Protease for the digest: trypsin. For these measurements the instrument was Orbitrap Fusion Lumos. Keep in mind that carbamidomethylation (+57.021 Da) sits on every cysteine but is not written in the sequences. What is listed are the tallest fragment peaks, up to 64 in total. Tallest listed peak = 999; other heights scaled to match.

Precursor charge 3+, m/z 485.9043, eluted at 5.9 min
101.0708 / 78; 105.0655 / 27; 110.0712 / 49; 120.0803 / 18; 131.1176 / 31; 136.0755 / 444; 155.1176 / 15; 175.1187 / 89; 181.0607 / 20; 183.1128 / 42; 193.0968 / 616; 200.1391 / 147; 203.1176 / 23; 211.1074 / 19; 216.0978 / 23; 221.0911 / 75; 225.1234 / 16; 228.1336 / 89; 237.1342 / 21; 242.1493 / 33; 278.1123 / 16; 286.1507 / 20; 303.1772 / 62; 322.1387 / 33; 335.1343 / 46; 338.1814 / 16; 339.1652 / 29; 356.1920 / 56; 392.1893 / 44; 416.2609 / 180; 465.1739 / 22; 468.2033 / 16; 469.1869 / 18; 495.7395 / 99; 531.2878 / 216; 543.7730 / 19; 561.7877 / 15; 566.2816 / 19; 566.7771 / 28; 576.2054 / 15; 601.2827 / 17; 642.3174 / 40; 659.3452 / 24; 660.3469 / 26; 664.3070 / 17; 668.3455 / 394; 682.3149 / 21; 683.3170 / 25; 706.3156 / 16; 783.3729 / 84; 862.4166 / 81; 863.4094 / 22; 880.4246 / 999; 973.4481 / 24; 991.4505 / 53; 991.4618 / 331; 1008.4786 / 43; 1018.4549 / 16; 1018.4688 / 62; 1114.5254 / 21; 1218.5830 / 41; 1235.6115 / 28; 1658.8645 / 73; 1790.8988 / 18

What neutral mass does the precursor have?
Result 1454.691 Da; calc: (m/z − 1.00728) × 3.

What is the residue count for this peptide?
It contains 12 residues.

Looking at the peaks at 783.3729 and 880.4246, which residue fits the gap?
Peak-to-peak difference 97.0517; matches proline (P), residue mass 97.0528.

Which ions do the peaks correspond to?
y1+ = 175.1187; y2+ = 303.1772; y3+ = 416.2609; y4+ = 531.2878; y5+ = 668.3455; y6+ = 783.3729; y6++ = 392.1893; y7+ = 880.4246; y8+ = 1008.4786; y10+ = 1235.6115; b2+ = 221.0911; b3+ = 335.1343; y2-NH3+ = 286.1507; y7-H2O+ = 862.4166; y8-NH3+ = 991.4618; y8-H2O++ = 495.7395; y10-NH3+ = 1218.5830; a2+ = 193.0968; internal NL-CO = 200.1391; internal NL = 228.1336; internal LQ = 242.1493; internal YN = 278.1123; internal NLQ = 356.1920; internal PDHD = 465.1739; internal PDHDIQ = 706.3156; imm Q = 101.0708; imm H = 110.0712; imm Y = 136.0755

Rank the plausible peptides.
1) GYNLQPDHDIQR | 0.99

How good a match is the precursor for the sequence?
Calculation gives m/z 485.9040, hence an error of +0.6 ppm.

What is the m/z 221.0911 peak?
m/z 221.0911 is identified as b2+, representing the first 2 residues (GY), charge 1+.

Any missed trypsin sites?
None present.

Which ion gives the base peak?
m/z 880.4246: y7+, the last 7 residues (PDHDIQR), charge 1+.